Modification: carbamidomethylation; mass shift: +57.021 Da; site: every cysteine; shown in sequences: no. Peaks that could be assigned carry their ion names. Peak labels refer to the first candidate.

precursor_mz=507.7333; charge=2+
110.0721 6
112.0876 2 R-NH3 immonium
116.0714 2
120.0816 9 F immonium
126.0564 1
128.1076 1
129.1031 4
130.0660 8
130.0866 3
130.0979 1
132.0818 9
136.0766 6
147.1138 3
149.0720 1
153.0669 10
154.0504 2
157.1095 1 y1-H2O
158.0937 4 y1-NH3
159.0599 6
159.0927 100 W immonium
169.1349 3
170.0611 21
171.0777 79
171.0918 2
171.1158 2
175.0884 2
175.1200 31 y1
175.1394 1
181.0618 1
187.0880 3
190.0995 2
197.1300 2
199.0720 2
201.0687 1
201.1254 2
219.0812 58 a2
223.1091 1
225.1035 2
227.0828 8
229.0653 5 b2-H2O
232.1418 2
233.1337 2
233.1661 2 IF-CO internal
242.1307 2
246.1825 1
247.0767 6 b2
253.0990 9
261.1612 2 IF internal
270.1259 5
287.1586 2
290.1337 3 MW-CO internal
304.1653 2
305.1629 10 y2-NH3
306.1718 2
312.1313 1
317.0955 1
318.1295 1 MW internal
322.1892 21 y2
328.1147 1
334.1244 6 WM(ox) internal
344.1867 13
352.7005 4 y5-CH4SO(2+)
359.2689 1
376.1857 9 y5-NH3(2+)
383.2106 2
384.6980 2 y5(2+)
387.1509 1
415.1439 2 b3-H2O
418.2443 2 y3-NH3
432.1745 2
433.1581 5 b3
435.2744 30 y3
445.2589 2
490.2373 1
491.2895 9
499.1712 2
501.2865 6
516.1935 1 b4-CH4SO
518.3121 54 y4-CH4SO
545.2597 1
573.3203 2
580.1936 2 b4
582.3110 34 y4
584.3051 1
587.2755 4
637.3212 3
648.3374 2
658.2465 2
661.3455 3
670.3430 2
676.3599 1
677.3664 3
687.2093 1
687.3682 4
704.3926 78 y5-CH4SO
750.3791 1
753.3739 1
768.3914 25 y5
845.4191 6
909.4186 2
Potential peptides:
1. DMWM(ox)IFR [0.98]
Molecular formula: C46H67N11O11S2
Calculated monoisotopic mass: 1013.4463 Da
Mass error: +5.7 ppm
Cleavages seen: 5 of 6
Observed mass: 1013.452 Da

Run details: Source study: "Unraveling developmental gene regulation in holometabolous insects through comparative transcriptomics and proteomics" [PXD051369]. The origin of the sample is Bombyx mori. Proteolysis was carried out with trypsin. Data were collected with HCD fragmentation on Orbitrap Exploris 480.